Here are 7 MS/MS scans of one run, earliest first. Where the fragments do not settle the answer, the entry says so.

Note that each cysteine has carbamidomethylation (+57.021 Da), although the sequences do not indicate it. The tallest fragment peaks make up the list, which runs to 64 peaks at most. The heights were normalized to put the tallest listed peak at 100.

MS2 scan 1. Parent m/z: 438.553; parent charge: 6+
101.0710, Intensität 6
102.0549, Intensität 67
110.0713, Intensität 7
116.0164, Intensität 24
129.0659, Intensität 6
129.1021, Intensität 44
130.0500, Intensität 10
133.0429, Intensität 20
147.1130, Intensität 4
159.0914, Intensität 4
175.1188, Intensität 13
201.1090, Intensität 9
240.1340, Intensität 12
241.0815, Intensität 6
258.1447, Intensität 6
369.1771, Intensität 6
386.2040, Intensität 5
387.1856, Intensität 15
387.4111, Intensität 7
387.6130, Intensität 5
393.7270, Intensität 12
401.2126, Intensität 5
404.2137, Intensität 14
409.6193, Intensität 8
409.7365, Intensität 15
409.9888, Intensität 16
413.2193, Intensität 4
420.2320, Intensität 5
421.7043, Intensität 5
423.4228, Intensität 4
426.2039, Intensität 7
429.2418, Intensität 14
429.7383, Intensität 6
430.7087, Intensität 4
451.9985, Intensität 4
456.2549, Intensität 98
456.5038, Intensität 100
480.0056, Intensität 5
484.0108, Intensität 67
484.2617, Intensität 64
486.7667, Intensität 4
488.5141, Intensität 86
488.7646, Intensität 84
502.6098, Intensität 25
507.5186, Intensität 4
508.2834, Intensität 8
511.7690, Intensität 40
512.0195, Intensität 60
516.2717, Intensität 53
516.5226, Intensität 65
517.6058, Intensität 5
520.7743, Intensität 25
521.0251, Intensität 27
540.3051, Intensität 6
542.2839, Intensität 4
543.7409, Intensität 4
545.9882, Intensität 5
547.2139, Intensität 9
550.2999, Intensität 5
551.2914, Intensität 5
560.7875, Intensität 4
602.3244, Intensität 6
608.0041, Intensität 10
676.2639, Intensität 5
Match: KEECEEGEIPRPRPRPQHPER [fairly confident]
Calculated mass: 2625.2830 Da
Share of listed intensity explained: 16%
Precursor neutral mass: 2625.274 Da
Stretches of unproven order: K1-E2, G7-E8, P10-H18, P19-E20
Fragment annotation:
m/z 101.0710: Imm-Q
m/z 102.0549: Imm-E
m/z 110.0713: Imm-H
m/z 133.0429: Imm-C(cam)
m/z 175.1188: y1
m/z 201.1090: y3^2
m/z 240.1340: b2-18
m/z 258.1447: b2
m/z 369.1771: b3-18
m/z 387.1856: b3
m/z 401.2126: y3
m/z 508.2834: y12^3
m/z 545.9882: y13^3
m/z 547.2139: b4
m/z 608.0041: y15^3
m/z 676.2639: b5

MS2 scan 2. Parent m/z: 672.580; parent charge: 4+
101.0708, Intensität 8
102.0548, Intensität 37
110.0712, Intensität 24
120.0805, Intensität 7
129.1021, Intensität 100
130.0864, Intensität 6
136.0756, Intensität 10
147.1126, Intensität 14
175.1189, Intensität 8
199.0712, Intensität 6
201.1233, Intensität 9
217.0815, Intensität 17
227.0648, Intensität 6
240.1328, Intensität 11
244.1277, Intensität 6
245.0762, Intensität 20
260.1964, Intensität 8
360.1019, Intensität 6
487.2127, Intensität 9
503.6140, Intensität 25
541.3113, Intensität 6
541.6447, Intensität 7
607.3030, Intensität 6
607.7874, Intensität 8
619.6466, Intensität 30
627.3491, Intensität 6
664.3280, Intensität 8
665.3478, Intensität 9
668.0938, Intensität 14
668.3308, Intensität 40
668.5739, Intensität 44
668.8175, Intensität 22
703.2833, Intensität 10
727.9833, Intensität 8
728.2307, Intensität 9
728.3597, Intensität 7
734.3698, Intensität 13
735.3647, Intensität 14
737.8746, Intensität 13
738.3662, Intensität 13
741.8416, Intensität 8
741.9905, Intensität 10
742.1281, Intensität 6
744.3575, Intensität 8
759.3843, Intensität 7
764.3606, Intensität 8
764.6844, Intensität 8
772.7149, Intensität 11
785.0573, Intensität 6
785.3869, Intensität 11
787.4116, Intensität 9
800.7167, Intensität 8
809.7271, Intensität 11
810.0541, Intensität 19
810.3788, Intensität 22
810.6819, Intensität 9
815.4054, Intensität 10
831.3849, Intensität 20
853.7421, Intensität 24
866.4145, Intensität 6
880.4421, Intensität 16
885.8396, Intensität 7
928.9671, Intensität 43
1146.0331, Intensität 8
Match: KDQN(deam)SEKPGEVYVPRDENFGHLK [leaning]; or KDQ(deam)NSEKPGEVYVPRDENFGHLK [doubtful]
Precursor neutral mass: 2686.291 Da
Fragment annotation for the first candidate:
m/z 101.0708: Imm-Q
m/z 102.0548: Imm-E
m/z 110.0712: Imm-H
m/z 120.0805: Imm-F
m/z 129.1021: y1-18
m/z 130.0864: y1-17
m/z 136.0756: Imm-Y
m/z 147.1126: y1
m/z 199.0712: internal SE-18
m/z 201.1233: y5^3
m/z 217.0815: internal SE
m/z 227.0648: internal DE-18
m/z 244.1277: b2
m/z 245.0762: internal DE
m/z 260.1964: y2
m/z 487.2127: b4
m/z 619.6466: y16^3
m/z 668.3308: precursor-17^4
m/z 703.2833: b6
m/z 734.3698: y19^3
m/z 737.8746: y12^2
m/z 764.3606: b20^3
m/z 772.7149: y20^3
m/z 787.4116: y13^2
m/z 810.0541: b21^3
m/z 815.4054: y21^3
m/z 831.3849: b7
m/z 853.7421: y22^3
m/z 880.4421: y15^2
m/z 928.9671: y16^2
m/z 1146.0331: b20^2

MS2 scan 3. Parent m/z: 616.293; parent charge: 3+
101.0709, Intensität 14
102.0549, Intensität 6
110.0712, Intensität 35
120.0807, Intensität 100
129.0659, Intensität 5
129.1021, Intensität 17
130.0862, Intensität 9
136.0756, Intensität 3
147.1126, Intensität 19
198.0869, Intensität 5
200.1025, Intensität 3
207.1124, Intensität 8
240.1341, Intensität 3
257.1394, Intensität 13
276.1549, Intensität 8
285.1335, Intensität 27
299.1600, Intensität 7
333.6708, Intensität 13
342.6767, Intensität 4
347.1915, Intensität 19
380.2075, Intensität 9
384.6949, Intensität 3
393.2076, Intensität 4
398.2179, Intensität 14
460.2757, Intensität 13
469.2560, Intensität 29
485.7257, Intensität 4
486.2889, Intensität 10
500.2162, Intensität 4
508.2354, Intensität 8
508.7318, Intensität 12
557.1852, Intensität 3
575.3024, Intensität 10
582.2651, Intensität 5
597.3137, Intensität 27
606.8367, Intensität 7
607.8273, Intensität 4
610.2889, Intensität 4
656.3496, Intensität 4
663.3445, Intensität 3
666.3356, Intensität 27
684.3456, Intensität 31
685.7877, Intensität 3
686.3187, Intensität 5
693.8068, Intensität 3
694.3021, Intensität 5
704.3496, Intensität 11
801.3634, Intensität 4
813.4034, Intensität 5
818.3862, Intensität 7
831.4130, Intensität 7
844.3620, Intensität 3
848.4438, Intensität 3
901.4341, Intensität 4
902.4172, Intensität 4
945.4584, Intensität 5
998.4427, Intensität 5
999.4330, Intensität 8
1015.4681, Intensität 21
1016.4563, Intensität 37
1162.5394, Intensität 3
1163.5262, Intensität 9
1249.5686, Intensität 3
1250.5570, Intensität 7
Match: HFLAQSFNTN(-nh3)EDIAEK [tentative]; or HFLAQSFN(-nh3)TNEDIAEK [doubtful]
Precursor neutral mass: 1845.857 Da
Fragment annotation for the first candidate:
m/z 101.0709: Imm-Q
m/z 102.0549: Imm-E
m/z 110.0712: Imm-H
m/z 120.0807: Imm-F
m/z 129.1021: y1-18
m/z 130.0862: y1-17
m/z 147.1126: y1
m/z 200.1025: internal AQ
m/z 257.1394: a2
m/z 276.1549: y2
m/z 285.1335: b2
m/z 299.1600: b5^2
m/z 333.6708: b6-18^2
m/z 342.6767: b6^2
m/z 347.1915: y3
m/z 380.2075: b3-18
m/z 398.2179: b3
m/z 460.2757: y4
m/z 469.2560: b4
m/z 500.2162: y9-17^2
m/z 508.7318: y9^2
m/z 575.3024: y5
m/z 582.2651: y10^2
m/z 597.3137: b5
m/z 610.2889: precursor-18^3
m/z 656.3496: a6
m/z 666.3356: b6-18
m/z 684.3456: b6
m/z 685.7877: b12-17^2
m/z 694.3021: b12^2
m/z 704.3496: y6
m/z 801.3634: y7
m/z 813.4034: b7-18
m/z 831.4130: b7
m/z 902.4172: y8
m/z 945.4584: b8
m/z 998.4427: y9-18
m/z 999.4330: y9-17
m/z 1016.4563: y9
m/z 1163.5262: y10
m/z 1250.5570: y11

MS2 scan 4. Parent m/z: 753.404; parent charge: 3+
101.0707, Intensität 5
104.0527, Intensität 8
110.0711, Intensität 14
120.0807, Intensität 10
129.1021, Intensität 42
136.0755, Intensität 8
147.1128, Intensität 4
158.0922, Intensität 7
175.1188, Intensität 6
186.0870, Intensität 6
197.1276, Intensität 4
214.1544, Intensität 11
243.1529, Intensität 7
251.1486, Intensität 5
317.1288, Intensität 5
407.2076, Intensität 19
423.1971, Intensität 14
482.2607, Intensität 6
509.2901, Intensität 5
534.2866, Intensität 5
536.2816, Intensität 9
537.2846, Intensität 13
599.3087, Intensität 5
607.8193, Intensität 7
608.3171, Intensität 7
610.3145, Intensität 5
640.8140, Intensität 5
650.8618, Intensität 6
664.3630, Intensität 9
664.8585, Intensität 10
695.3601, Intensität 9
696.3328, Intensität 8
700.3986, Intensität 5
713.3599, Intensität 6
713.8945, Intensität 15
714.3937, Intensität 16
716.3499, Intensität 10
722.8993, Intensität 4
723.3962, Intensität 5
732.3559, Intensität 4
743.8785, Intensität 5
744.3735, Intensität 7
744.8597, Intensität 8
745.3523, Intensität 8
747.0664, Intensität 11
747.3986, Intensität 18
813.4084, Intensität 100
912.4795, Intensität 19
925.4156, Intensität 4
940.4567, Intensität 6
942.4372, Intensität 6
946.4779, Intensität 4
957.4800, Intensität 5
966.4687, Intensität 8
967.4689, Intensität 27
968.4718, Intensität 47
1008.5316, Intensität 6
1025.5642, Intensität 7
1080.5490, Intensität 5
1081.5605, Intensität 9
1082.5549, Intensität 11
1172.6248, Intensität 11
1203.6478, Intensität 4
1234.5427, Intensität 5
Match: QIKNNN(deam)PFKFLVPPQESQK with an M+1 precursor [leaning]; or Q(deam)IKNNNPFKFLVPPQESQK with an M+1 precursor [doubtful]
Precursor neutral mass: 2257.190 Da (M+1 peak)
Fragment annotation for the first candidate:
m/z 101.0707: a1
m/z 120.0807: Imm-F
m/z 129.1021: y1-18
m/z 147.1128: y1
m/z 197.1276: internal VP
m/z 214.1544: a2
m/z 407.2076: y7^2
m/z 534.2866: b9-18^2
m/z 607.8193: b10-18^2
m/z 608.3171: b10-17^2
m/z 650.8618: y11^2
m/z 664.3630: b11-18^2
m/z 664.8585: b11-17^2
m/z 696.3328: b6-17
m/z 713.3599: b6
m/z 713.8945: b12-18^2
m/z 714.3937: b12-17^2
m/z 716.3499: y6
m/z 722.8993: b12^2
m/z 723.3962: b12^2+i
m/z 747.0664: precursor-18^3
m/z 747.3986: precursor-17^3
m/z 813.4084: y7
m/z 912.4795: y8
m/z 940.4567: b8-17
m/z 957.4800: b8
m/z 1008.5316: y17^2
m/z 1025.5642: y9
m/z 1172.6248: y10

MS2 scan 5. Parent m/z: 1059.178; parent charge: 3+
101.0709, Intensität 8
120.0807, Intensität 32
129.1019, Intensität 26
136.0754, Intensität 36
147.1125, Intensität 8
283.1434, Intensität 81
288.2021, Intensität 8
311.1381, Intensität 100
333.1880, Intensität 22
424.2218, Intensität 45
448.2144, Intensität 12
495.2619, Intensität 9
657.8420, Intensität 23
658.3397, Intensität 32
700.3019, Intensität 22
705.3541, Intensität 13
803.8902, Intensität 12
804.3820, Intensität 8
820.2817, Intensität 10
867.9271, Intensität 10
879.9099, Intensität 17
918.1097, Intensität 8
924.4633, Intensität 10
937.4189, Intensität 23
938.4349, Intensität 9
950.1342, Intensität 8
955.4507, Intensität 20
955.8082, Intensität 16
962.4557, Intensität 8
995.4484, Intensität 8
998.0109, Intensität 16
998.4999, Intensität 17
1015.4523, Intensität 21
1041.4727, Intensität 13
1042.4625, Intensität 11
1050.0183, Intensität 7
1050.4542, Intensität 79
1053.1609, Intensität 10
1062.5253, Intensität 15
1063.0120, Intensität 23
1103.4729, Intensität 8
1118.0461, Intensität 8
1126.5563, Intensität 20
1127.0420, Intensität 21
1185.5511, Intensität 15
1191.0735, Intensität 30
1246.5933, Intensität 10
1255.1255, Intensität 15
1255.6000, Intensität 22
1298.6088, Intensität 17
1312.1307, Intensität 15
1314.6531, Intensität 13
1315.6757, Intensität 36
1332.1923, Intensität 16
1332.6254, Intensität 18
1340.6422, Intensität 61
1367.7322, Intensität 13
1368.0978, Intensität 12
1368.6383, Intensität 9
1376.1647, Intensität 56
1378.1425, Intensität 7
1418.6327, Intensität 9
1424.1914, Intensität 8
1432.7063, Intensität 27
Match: FYLAGNQEQEFLQYQPQKQQGGTQ(deam)SQK with an M+1 precursor [fairly confident]
Calculated mass: 3173.5054 Da
Share of listed intensity explained: 57%
Precursor neutral mass: 3174.512 Da (M+1 peak)
Stretches of unproven order: F1-Y2, Y14-Q15, P16-K18, Q19-Q26
Fragment annotation:
m/z 101.0709: Imm-Q
m/z 120.0807: Imm-F
m/z 129.1019: y1-18
m/z 136.0754: Imm-Y
m/z 147.1125: y1
m/z 283.1434: a2
m/z 311.1381: b2
m/z 424.2218: b3
m/z 495.2619: b4
m/z 658.3397: y12^2
m/z 803.8902: y14^2
m/z 867.9271: y15^2
m/z 924.4633: y16^2
m/z 962.4557: y9
m/z 998.0109: y17^2
m/z 1053.1609: precursor-17^3
m/z 1062.5253: y18^2
m/z 1118.0461: y19-17^2
m/z 1126.5563: y19^2
m/z 1191.0735: y20^2
m/z 1246.5933: y21-17^2
m/z 1255.1255: y21^2
m/z 1298.6088: y12-17
m/z 1312.1307: y22^2
m/z 1315.6757: y12
m/z 1340.6422: y23^2
m/z 1376.1647: y24^2
m/z 1424.1914: y25-17^2
m/z 1432.7063: y25^2

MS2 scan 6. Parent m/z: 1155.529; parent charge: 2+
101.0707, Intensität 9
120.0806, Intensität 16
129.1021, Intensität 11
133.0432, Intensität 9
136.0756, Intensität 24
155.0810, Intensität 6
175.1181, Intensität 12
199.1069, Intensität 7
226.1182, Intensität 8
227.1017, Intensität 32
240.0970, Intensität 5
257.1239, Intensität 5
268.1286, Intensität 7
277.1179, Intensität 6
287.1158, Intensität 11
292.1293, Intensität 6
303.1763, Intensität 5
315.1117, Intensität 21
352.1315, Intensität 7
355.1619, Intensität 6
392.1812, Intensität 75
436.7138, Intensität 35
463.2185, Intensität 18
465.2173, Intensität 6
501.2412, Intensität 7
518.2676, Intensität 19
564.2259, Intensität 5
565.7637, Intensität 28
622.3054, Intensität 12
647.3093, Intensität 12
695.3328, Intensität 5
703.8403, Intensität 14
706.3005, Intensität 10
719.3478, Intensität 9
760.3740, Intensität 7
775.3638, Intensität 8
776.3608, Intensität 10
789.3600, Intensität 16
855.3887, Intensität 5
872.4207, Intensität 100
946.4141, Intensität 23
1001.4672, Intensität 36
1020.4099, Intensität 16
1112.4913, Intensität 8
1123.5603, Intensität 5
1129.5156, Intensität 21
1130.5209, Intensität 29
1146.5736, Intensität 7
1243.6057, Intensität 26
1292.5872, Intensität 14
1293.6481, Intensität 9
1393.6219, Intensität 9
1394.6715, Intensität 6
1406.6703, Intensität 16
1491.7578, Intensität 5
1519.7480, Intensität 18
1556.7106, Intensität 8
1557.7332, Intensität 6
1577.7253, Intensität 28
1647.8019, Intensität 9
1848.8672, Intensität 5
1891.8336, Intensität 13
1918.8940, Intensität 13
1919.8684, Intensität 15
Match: GKQQEEENEGSNILSGFAPEF [tentative]
Precursor neutral mass: 2309.043 Da
Fragment annotation:
m/z 101.0707: Imm-Q
m/z 120.0806: Imm-F
m/z 277.1179: y2-18
m/z 392.1812: y3
m/z 463.2185: y4
m/z 1556.7106: b14
m/z 1918.8940: b18

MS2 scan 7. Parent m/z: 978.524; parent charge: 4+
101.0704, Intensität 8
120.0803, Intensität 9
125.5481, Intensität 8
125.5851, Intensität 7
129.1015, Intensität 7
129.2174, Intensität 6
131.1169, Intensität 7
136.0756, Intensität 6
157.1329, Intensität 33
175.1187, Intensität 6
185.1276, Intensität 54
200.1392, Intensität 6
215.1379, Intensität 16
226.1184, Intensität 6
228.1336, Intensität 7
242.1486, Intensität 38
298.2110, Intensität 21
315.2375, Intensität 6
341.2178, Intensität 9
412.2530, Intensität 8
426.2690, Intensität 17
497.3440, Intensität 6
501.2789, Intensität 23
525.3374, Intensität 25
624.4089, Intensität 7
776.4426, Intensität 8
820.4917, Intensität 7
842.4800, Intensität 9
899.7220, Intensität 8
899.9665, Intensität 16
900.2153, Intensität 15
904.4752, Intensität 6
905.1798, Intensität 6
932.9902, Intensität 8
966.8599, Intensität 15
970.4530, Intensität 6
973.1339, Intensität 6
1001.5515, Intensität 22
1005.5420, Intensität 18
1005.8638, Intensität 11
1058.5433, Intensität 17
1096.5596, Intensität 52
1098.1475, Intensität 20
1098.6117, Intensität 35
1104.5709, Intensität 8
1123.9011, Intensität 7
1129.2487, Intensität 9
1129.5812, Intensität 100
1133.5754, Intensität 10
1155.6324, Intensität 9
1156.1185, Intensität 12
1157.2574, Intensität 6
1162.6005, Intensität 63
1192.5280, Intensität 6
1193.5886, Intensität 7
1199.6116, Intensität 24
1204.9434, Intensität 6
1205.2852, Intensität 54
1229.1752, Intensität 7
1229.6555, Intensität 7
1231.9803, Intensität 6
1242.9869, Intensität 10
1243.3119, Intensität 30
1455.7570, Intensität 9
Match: ALIQVVNCNGERVFDGELQ(deam)EGRVLIVPQNFVVAAR [tentative]; or ALIQVVNCN(deam)GERVFDGELQEGRVLIVPQNFVVAAR [doubtful]; or ALIQVVNCNGERVFDGELQEGRVLIVPQNFVVAAR with an M+1 precursor [doubtful]
Precursor neutral mass: 3910.067 Da
Fragment annotation for the first candidate:
m/z 101.0704: Imm-Q
m/z 120.0803: Imm-F
m/z 157.1329: a2
m/z 175.1187: y1
m/z 185.1276: b2
m/z 200.1392: internal QV-28
m/z 226.1184: internal PQ
m/z 228.1336: internal QV
m/z 242.1486: internal IQ
m/z 298.2110: b3
m/z 341.2178: internal IQV
m/z 426.2690: b4
m/z 497.3440: a5
m/z 501.2789: y9^2
m/z 525.3374: b5
m/z 624.4089: b6
m/z 776.4426: y7
m/z 1001.5515: y9
m/z 1058.5433: y28^3
m/z 1096.5596: y29^3
m/z 1098.6117: y20^2
m/z 1129.5812: y30^3
m/z 1156.1185: y21^2
m/z 1162.6005: y31^3
m/z 1205.2852: y32^3
m/z 1229.6555: y22^2
m/z 1242.9869: y33^3
m/z 1243.3119: y33^3+i
m/z 1455.7570: b26^2

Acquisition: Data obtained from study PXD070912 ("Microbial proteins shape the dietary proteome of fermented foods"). Metaproteomic survey of 17 fermented foods, each analysed in triplicate, to measure how much microbial protein contributes to the food proteome. This subset holds three tempeh runs. Recorded for this sample: material: tempeh; extract: SDS lysate, S-Trap tryptic peptides. The protease here was trypsin. Tandem mass spectra were obtained on Orbitrap Exploris 480 by means of HCD fragmentation.